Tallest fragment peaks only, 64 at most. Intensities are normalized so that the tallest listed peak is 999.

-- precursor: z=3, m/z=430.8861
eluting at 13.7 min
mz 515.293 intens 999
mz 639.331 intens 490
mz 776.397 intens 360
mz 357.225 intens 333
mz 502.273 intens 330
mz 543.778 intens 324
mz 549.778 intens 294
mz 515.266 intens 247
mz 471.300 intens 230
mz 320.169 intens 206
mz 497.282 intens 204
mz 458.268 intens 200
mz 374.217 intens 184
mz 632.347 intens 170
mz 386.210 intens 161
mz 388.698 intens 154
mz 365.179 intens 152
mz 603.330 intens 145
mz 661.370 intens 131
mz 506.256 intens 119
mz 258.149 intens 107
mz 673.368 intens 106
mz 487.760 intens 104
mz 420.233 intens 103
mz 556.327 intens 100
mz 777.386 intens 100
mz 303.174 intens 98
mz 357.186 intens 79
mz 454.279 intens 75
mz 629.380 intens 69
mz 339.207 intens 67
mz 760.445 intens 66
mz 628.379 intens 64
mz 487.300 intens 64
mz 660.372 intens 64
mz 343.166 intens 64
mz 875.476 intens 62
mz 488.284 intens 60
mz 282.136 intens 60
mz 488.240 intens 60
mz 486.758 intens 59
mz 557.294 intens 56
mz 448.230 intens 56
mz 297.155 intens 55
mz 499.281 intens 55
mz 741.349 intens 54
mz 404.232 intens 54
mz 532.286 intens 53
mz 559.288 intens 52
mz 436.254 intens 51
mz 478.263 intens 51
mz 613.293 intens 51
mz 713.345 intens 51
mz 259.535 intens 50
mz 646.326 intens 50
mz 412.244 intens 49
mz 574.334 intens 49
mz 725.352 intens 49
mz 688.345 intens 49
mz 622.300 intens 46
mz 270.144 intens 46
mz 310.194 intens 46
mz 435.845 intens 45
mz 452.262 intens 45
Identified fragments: none
Best candidate: not identified

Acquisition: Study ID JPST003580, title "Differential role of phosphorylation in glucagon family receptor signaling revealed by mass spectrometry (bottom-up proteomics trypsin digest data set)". The specimen is from Homo sapiens. Sample conditions: strain: FreeStyle 293-F; material: cells; treatment: biotinylated GCGR agonist; dose: 1 µM; time: 10 min. Proteins were digested with trypsin.